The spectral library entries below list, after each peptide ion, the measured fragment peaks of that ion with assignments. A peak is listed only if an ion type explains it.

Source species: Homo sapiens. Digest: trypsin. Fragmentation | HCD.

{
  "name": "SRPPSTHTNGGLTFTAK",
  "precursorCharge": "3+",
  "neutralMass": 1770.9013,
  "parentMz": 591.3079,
  "ms2": {"110.071": [231, "imm H"], "120.081": [112, "imm F"], "129.102": [210, "y(1)-H2O"], "130.086": [133, "y(1)-NH3"], "147.113": [239, "y(1)"], "216.097": [31, "int(TN)"], "218.150": [183, "y(2)"], "227.113": [355, "b(2)-NH3"], "244.140": [240, "b(2)"], "319.197": [152, "y(3)"], "373.190": [129, "b(7)-H2O 2+"], "382.196": [281, "b(7) 2+"], "423.714": [136, "b(8)-H2O 2+"], "432.718": [343, "b(8) 2+"], "466.266": [83, "y(4)"], "480.735": [94, "b(9)-H2O 2+"], "489.741": [126, "b(9) 2+"], "518.250": [63, "b(10) 2+"], "525.277": [53, "b(5)"], "537.755": [56, "b(11)-H2O 2+"], "546.761": [195, "b(11) 2+"], "567.315": [145, "y(5)"], "573.798": [32, "y(11) 2+"], "585.304": [1000, "precursor-H2O 3+"], "603.305": [247, "b(12) 2+"], "626.326": [307, "b(6)"], "644.820": [299, "b(13)-H2O 2+"], "653.827": [186, "b(13) 2+"], "680.399": [55, "y(6)"], "716.362": [87, "y(14) 2+"], "718.352": [102, "b(14)-H2O 2+"], "727.359": [79, "b(14) 2+"], "737.417": [80, "y(7)"], "755.881": [128, "y(15)-H2O 2+"], "763.382": [172, "b(7)"], "764.892": [339, "y(15) 2+"], "768.877": [172, "b(15)-H2O 2+"], "777.887": [51, "b(15) 2+"], "794.441": [256, "y(8)"], "804.399": [88, "b(16)-H2O 2+"], "908.482": [364, "y(9)"], "992.509": [58, "y(10)-NH3"], "1009.532": [273, "y(10)"]}
}
Confidence: 0.99

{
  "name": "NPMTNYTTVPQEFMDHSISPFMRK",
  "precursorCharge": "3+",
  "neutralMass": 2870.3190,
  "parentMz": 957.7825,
  "ms2": {"104.053": [228, "imm M"], "110.072": [104, "imm H"], "120.081": [122, "imm F"], "129.103": [100, "y(1)-H2O"], "136.076": [197, "imm Y"], "147.113": [87, "y(1)"], "173.129": [65, "int(TV-CO)"], "184.108": [135, "a(2)"], "185.092": [66, "int(SP)"], "195.077": [175, "b(2)-NH3"], "201.106": [88, "int(PM-CO)"], "201.124": [70, "int(TV)"], "212.103": [354, "b(2)"], "216.098": [97, "int(TN)"], "226.119": [159, "int(PQ)"], "229.100": [90, "int(PM)"], "278.115": [76, "int(NY)"], "325.133": [163, "b(3)-H2O"], "326.116": [346, "b(3)-NH3"], "330.148": [155, "int(PMT)"], "343.143": [325, "b(3)"], "355.161": [160, "int(PQE)"], "379.160": [77, "int(TNY)"], "426.182": [148, "b(4)-H2O"], "427.166": [136, "b(4)-NH3"], "444.191": [210, "b(4)"], "540.224": [66, "b(5)-H2O"], "541.210": [93, "b(5)-NH3"], "551.796": [129, "y(9) 2+"], "678.378": [151, "y(5)"], "704.268": [98, "b(6)-NH3"], "765.409": [176, "y(6)"], "878.494": [90, "y(7)"], "916.432": [111, "y(15)-H2O 2+"], "925.440": [754, "y(15) 2+"], "925.942": [1000, "y(15) 2+ 13C"], "965.526": [167, "y(8)"], "974.965": [112, "y(16) 2+"], "975.475": [175, "y(16) 2+ 13C"], "1025.499": [129, "y(17) 2+"], "1076.022": [204, "y(18) 2+"], "1076.523": [419, "y(18) 2+ 13C"], "1102.586": [244, "y(9)"], "1157.558": [103, "y(19) 2+"], "1158.061": [196, "y(19) 2+ 13C"], "1214.583": [84, "y(20) 2+"], "1215.081": [136, "y(20) 2+ 13C"], "1849.871": [169, "y(15)"]}
}
Confidence: 0.99